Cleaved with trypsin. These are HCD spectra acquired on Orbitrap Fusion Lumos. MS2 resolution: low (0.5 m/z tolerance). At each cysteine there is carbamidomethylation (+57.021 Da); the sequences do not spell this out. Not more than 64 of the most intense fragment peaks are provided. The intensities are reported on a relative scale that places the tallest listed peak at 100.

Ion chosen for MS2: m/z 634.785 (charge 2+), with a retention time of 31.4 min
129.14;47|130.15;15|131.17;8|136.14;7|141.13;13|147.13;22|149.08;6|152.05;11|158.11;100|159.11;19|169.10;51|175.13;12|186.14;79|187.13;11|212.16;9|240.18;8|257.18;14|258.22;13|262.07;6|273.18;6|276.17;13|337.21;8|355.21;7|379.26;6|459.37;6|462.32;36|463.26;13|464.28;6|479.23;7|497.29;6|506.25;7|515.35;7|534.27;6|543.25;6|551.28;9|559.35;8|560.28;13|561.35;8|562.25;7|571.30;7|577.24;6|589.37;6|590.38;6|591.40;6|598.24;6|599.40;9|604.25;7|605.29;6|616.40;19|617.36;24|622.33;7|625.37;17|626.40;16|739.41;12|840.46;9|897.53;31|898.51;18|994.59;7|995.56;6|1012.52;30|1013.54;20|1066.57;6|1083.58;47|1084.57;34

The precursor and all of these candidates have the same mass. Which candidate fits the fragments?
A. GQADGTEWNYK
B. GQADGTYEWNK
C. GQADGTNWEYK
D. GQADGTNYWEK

D fits best. Compare the matched b and y ions: 9 for A, 9 for B, 10 for C and 12 for D.

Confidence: near certain, 99%
Annotated peaks:
147.13: y1+
276.17: y2+
462.32: y3+
625.37: y4+
739.41: y5+
840.46: y6+
897.53: y7+
1012.52: y8+
1083.58: y9+
186.14: b2+
257.18: b3+
129.14: y1-H2O+
994.59: y8-H2O+
1066.57: y9-NH3+
169.10: b2-NH3+
240.18: b3-NH3+
355.21: b4-NH3+
158.11: a2+
136.14: Imm-Y
159.11: Imm-W
463.26: y3+ isotope
898.51: y7+ isotope
1013.54: y8+ isotope
1084.57: y9+ isotope